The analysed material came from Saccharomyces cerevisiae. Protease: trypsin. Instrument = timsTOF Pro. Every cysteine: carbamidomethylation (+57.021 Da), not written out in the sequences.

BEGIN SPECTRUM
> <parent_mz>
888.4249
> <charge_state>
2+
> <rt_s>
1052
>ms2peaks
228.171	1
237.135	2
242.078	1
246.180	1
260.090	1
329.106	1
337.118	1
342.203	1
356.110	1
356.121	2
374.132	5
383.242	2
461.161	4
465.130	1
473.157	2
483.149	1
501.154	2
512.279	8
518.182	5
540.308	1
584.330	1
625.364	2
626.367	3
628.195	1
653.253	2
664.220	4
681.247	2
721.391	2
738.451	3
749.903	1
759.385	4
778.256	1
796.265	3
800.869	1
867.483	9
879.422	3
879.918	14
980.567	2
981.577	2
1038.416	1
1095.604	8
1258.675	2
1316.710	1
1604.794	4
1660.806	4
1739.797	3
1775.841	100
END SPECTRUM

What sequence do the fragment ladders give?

The precursor sits at m/z 888.4249 with charge 2+, so the neutral mass is 1774.835 Da.

From the C-terminus, the y series, with water plus one proton (19.018) as its origin:
y2 246.180: +227.162 = a gap, perhaps K + V
y3 383.242: +137.062 = H
y4 512.279: +129.037 = E
y5 625.364: +113.085 = L/I
y6 738.451: +113.087 = L/I
y7 867.483: +129.032 = E
y8 980.567: +113.084 = L/I
y9 1095.604: +115.037 = D
y10 1258.675: +163.071 = Y
y 1660.806: +402.131 = an open gap
MH+ minus the last y ion: 115.04 = D

b ladder from the N-terminus, baseline proton = 1.007:
b 260.090: +259.083 = a gap, perhaps C(+57.02) + V, or M + Q
b 374.132: +114.042 = N
b 461.161: +87.029 = S
b 518.182: +57.021 = G
b 681.247: +163.065 = Y
b 796.265: +115.018 = D

Across the two ladders, b 260.090 to the complement of y 1660.806: 144.05 = a gap, perhaps G + S

The steps fix D[144.05]NSGYDLELLEH[227.162], where a mass stands for residues that they leave open. L = Leu or Ile.

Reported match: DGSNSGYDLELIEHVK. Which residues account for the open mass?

- GS: calculated 144.053, observed 144.05
- VK: calculated 227.163, observed 227.162
Calculated mass 1774.837 Da; observed 1774.835 Da.

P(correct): 0.99
Assigned peaks: 228.17: y2-H2O+, 242.08: b3-H2O+, 246.18: y2+, 260.09: b3+, 356.12: b4-H2O+, 374.13: b4+, 383.24: y3+, 461.16: b5+, 501.15: b6-NH3+, 512.28: y4+, 518.18: b6+, 625.36: y5+, 653.25: a7+, 664.22: b7-NH3+, 681.25: b7+, 738.45: y6+, 778.26: b8-H2O+, 796.27: b8+, 867.48: y7+, 879.42: parent-H2O++, 879.92: parent-NH3++, 980.57: y8+, 981.58: y8+ isotope, 1038.42: b10+, 1095.60: y9+, 1258.68: y10+, 1660.81: y15+, 1775.84: parent+